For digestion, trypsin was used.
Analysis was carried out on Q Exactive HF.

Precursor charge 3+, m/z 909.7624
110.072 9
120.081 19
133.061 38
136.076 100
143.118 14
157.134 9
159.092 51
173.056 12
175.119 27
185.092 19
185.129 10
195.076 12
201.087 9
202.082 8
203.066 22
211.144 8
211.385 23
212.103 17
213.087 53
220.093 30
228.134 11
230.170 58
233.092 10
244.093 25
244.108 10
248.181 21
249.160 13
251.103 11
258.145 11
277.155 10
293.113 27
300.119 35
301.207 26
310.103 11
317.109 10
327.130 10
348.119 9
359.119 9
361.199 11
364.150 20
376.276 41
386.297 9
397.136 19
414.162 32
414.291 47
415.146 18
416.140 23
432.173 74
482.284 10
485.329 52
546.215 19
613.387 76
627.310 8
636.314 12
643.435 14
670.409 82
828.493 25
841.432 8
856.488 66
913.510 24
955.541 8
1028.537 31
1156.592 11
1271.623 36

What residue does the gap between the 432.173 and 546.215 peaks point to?
A difference of 114.042 is observed; it matches asparagine (N), residue mass 114.043.

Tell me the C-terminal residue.
It is asparagine (N).

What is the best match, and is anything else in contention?
[+229.1629]-AIAQGWGDQDYSALYEAINPDSN
Assignment confidence: 0.99

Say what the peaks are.
133.061 is y1, 136.076 is Imm-Y, 157.134 is internal IA-CO, 159.092 is Imm-W, 173.056 is internal GD, 185.092 is internal PD-CO, 185.129 is internal IA, 201.087 is internal EA, 202.082 is y2-H2O, 203.066 is y2-NH3, 212.103 is internal NP, 213.087 is internal PD, 220.093 is y2, 228.134 is internal IN, 230.170 is cleaved tag, 233.092 is internal YS-H2O, 244.093 is internal DQ, 244.108 is internal GW, 249.160 is internal LY-CO, 251.103 is internal YS, 277.155 is internal LY, 293.113 is internal YE, 300.119 is internal PDS, 301.207 is b1, 317.109 is y3-H2O, 327.130 is internal NPD, 359.119 is internal DQD, 364.150 is internal YEA, 386.297 is a2, 414.162 is y4-H2O, 414.291 is b2, 415.146 is y4-NH3, 416.140 is internal GDQD, 432.173 is y4, 485.329 is b3, 546.215 is y5, 613.387 is b4, 670.409 is b5, 828.493 is a6, 856.488 is b6, 913.510 is b7, 1028.537 is b8, 1156.592 is b9, 1271.623 is b10

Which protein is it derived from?
3-hydroxyacid dehydrogenase (Synpcc7942_1857, Q31M32), residues 266 to 288; number of other genes with the same peptide: 1.